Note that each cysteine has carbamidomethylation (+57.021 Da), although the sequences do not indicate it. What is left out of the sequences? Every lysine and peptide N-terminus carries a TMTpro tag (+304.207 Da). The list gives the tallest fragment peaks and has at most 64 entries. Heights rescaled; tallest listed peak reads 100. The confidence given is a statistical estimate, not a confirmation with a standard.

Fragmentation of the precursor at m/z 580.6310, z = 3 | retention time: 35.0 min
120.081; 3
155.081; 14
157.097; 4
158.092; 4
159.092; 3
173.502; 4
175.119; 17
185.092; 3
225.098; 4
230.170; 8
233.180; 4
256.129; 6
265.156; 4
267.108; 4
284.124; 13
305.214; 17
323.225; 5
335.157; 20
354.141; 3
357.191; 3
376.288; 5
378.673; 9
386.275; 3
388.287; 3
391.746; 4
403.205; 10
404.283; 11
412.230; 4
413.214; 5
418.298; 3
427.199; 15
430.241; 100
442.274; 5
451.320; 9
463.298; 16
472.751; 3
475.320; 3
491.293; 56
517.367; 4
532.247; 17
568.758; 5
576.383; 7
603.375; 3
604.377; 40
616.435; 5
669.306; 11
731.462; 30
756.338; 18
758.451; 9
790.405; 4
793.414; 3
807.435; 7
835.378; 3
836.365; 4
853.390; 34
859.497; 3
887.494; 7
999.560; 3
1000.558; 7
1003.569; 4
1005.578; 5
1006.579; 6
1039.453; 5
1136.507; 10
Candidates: {"WLPGEPSHENNR": 0.99}
Modified residues: only the fixed ones | Monoisotopic mass: 1738.8712 Da | Mass error: -0.0 ppm | Intensity explained: 58% | Bonds covered: 10 of 11 | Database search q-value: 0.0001 | Organism: Rattus norvegicus | Neutral mass: 1738.871 Da | Order taken from the database: none
Peak assignments: 175.119 [y1] | 403.205 [y3] | 532.247 [y4] | 669.306 [y5] | 335.157 [y5^2+] | 756.338 [y6] | 378.673 [y6^2+] | 853.390 [y7] | 427.199 [y7^2+] | 1039.453 [y9] | 1136.507 [y10] | 568.758 [y10^2+] | 491.293 [b1] | 604.377 [b2] | 758.451 [b4] | 887.494 [b5] | 158.092 [y1-NH3] | 835.378 [y7-H2O] | 836.365 [y7-NH3] | 463.298 [a1] | 576.383 [a2] | 859.497 [a5] | 155.081 [int PG] | 157.097 [int PS-CO] | 185.092 [int PS] | 225.098 [int SH] | 267.108 [int HE] | 284.124 [int PGE] | 354.141 [int SHE] | 159.092 [imm. W] | 305.214 [intact tag]

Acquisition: Biological source: Rattus norvegicus. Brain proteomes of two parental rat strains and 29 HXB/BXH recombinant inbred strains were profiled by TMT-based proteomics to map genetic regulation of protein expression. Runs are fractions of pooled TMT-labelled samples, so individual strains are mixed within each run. Conditions of this sample: material: whole brain. Enzymatic digestion was performed using trypsin. How were the spectra acquired? On Orbitrap Fusion, using HCD.